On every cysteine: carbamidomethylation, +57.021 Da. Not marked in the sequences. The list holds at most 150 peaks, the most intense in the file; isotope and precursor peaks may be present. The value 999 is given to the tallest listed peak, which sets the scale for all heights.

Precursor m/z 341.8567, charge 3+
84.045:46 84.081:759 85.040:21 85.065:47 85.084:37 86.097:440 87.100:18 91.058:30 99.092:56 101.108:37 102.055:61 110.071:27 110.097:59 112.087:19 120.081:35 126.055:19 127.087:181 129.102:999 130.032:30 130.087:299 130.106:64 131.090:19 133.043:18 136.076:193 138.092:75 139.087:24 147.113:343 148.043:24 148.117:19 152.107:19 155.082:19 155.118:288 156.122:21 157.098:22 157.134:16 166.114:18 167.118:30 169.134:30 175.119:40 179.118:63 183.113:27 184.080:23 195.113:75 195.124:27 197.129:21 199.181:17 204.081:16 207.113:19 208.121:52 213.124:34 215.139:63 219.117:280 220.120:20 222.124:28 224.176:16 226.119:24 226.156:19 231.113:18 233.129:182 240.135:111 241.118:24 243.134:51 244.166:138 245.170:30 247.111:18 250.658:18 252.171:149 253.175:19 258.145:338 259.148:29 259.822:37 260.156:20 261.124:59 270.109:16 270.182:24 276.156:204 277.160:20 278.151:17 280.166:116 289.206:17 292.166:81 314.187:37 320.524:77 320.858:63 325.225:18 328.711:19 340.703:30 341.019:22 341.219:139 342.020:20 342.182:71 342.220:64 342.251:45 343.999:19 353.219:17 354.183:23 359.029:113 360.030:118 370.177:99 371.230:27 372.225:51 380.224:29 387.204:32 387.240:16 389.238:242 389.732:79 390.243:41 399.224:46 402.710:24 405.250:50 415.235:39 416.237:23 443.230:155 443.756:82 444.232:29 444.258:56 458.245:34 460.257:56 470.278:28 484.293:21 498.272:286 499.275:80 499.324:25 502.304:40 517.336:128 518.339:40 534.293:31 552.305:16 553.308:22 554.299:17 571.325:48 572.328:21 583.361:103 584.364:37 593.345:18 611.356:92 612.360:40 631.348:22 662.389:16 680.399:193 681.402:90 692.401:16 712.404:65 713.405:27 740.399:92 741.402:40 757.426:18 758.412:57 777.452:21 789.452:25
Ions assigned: Imm-E-H2O (84.045); Imm-K-NH3 (84.081); Imm-K-NH3 M+1 (85.084); Imm-L/I (86.097); Imm-L/I M+1 (87.100); Imm-K (101.108); Imm-E (102.055); y1-H2O (129.102); y1-NH3 (130.087); y1-H2O M+1 (130.106); y1-NH3 M+1 (131.090); Imm-Y (136.076); y1 (147.113); y1 M+1 (148.117); b2-CH4SO (183.113); y3++ (195.124); a2 (219.117); a2 M+1 (220.120); b2 (247.111); y4-NH3++ (250.658); y2-H2O (258.145); y2-H2O M+1 (259.148); y6+++ (259.822); y6+++ M+1 (260.156); y2 (276.156); y2 M+1 (277.160); b3-CH4SO (280.166); p-CH4SO+++ (320.524); p-CH4SO+++ M+1 (320.858); y3-H2O (371.230); y6-H2O++ (380.224); y3 (389.238); y3 M+1 (390.243); int. YKI (405.250); b4-CH4SO (443.230); b4-CH4SO M+1 (444.232); y4-H2O (499.324); int. PYKI (502.304); y4 (517.336); y4 M+1 (518.339); int. YKIE (534.293); b5-CH4SO (571.325); b5-CH4SO M+1 (572.328); int. PYKIE (631.348); y5-H2O (662.389); y5 (680.399); y5 M+1 (681.402); y6 (777.452)
Candidates:
- M[+15.9949]VPYKIEK, high, 99%
Chemical formula: C47H78N10O13S
Calculated mass: 1022.5471 Da
Precursor error: +1.2 ppm
Share of listed intensity explained: 54%
Cleavages seen: 6 of 7
Residues whose order the peaks leave open: M1-V2

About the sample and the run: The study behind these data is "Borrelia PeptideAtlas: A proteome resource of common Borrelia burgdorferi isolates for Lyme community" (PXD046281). Species: Borreliella burgdorferi. Recorded for this sample: run type: fraction series; strain: B31-5A4; extract: total proteome, high pH reversed-phase fractionation; fraction: fraction 2.